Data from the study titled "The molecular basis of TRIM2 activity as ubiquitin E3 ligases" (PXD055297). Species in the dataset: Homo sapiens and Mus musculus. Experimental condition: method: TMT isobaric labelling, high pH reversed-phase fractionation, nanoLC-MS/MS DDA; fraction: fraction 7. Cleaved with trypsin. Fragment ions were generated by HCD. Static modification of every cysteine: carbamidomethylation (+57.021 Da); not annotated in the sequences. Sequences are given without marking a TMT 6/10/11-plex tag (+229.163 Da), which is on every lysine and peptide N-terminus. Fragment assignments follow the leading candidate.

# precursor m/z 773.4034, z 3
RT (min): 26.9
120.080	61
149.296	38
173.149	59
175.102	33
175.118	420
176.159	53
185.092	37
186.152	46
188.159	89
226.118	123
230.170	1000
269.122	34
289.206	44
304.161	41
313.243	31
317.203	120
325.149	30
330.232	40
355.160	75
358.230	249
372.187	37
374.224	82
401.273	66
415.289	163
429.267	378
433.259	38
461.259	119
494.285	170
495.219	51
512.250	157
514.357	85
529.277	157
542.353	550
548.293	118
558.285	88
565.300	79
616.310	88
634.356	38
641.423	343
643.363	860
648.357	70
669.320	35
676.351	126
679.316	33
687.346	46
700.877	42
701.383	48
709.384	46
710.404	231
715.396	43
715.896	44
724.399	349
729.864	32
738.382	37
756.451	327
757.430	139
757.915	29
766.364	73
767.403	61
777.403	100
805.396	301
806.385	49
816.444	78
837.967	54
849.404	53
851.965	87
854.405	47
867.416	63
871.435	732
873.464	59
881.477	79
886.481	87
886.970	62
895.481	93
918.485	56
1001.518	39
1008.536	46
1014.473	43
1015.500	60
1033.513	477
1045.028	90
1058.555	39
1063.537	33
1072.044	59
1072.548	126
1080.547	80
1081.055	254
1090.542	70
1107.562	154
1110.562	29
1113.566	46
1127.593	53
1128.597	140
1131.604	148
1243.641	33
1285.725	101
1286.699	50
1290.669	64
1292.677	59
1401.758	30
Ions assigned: 175.12 = y1 +R | 304.16 = y2 +E | 529.28 = y4 +PQ | 616.31 = y5 +S | 687.35 = y6 +A | 871.44 = y8 +PS | 1285.73 = y10 +GK | 643.36 = y10^2 | 700.88 = y11^2 +D | 757.43 = y12^2 +L | 1001.52 = y17^2 | 317.20 = b1 +S | 374.22 = b2 +G | 461.26 = b3 +S | 548.29 = b4 +S | 676.35 = b5 +Q | 805.40 = b6 +E | 918.49 = b7 +L | 1033.51 = b8 +D | 1090.54 = b9 +G | 724.40 = b10^2 +K | 816.44 = b12^2 +PS | 851.97 = b13^2 +A | 895.48 = b14^2 +S | 1072.55 = b17^2 +PQE | 512.25 = y4-NH3 | 854.41 = y8-NH3 | 634.36 = y10-H2O^2 | 1015.50 = b8-H2O | 715.40 = b10-H2O^2 | 715.90 = b10-NH3^2 | 886.48 = b14-H2O^2 | 886.97 = b14-NH3^2 | 1063.54 = b17-H2O^2 | 289.21 = a1 | 433.26 = a3 | 648.36 = a5 | 777.40 = a6 | 767.40 = precursor-H2O^3 | 226.12 = internal PQ | 415.29 = internal GK | 542.35 = internal KPS | 701.38 = y11^2 13C
Best match: SGSSQELDGKPSASPQER (0.99)
Mods: only the fixed ones
Elemental formula: C90[13C]8H162N26[15N]2O36
Monoisotopic mass: 2317.1916 Da
Precursor error: -1.4 ppm
Cleavages seen: 15 of 17
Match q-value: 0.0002
Source protein: Serine/arginine repetitive matrix protein 2 (Srrm2, Q8BTI8)
Measured neutral mass: 2317.188 Da